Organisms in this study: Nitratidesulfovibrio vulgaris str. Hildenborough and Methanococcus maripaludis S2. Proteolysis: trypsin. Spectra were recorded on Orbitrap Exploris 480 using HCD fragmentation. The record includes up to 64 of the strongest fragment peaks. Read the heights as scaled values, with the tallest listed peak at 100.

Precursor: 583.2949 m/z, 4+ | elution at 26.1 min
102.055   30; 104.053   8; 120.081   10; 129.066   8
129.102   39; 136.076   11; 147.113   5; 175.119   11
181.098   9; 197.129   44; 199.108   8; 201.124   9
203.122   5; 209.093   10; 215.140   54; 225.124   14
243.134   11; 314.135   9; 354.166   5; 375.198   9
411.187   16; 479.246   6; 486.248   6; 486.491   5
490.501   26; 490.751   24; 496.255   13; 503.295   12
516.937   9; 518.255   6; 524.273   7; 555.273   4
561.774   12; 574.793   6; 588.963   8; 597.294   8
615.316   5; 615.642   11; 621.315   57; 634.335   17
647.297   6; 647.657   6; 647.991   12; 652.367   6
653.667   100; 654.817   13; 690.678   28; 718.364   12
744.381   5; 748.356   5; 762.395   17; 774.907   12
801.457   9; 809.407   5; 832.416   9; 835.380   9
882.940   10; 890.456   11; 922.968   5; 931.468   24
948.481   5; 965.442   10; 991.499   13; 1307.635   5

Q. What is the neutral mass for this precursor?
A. 2329.150 Da, found by subtracting 1.00728 from the m/z and multiplying the difference by 4.

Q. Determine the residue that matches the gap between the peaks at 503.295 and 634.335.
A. The spacing of 131.040 matches methionine (M), whose residue mass is 131.040.

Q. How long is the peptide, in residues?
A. The peptide has 20 residues.

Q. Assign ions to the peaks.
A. 102.055 (a1) | 104.053 (imm(M)) | 175.119 (y1) | 181.098 (internal PT-H2O) | 199.108 (internal PT) | 215.140 (a2) | 225.124 (b2-H2O) | 243.134 (b2) | 314.135 (internal PTD) | 354.166 (b3-H2O) | 375.198 (y3) | 411.187 (internal PPTD) | 479.246 (y12^3) | 490.501 (y17^4) | 490.751 (y17^4 iso1) | 496.255 (y8^2) | 503.295 (y4) | 516.937 (y13^3) | 524.273 (internal PPTDI) | 561.774 (y9^2) | 588.963 (y15^3) | 597.294 (y10^2) | 621.315 (y16^3) | 634.335 (y5) | 652.367 (internal PPTDIK) | 653.667 (y17^3) | 718.364 (y12^2) | 744.381 (y6-H2O) | 762.395 (y6) | 774.907 (y13^2) | 832.416 (y14^2) | 882.940 (y15^2) | 890.456 (y7) | 931.468 (y16^2) | 991.499 (y8) | 1307.635 (y11)

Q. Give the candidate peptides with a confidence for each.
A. {"EIEPPTDIKNAMTQQMKAER": 0.99}